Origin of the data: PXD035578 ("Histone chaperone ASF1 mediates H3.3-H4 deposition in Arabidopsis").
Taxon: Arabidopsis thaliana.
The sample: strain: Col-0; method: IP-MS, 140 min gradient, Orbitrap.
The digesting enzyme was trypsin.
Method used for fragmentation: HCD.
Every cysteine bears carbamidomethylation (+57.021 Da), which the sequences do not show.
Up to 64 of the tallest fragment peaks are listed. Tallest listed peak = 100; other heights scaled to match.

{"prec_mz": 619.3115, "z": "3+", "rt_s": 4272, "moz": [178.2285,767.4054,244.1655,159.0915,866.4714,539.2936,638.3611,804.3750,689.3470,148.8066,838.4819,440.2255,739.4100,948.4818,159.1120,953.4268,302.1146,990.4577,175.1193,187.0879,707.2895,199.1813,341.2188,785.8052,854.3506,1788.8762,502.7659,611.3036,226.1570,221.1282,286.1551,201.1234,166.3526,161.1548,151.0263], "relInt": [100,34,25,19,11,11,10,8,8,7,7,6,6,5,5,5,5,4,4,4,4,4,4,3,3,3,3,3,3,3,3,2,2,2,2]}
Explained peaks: 244.1655 (y2), 689.3470 (y7), 804.3750 (y8), 990.4577 (y9), 440.2255 (b4), 539.2936 (b5), 638.3611 (b6), 767.4054 (b7), 866.4714 (b8), 226.1570 (y2-H2O), 611.3036 (b11-NH3²⁺), 739.4100 (a7), 838.4819 (a8), 286.1551 (int VW), 302.1146 (int WD), 159.0915 (Imm-W)
Sequence: ARPDVVEVWDATSADPK (confidence 0.99)
Formula: C81H126N22O28 | Monoisotopic mass: 1854.9112 Da | Intensity explained: 49% | Cleavages seen: 8 of 16 | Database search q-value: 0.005 | Precursor neutral mass: 1854.913 Da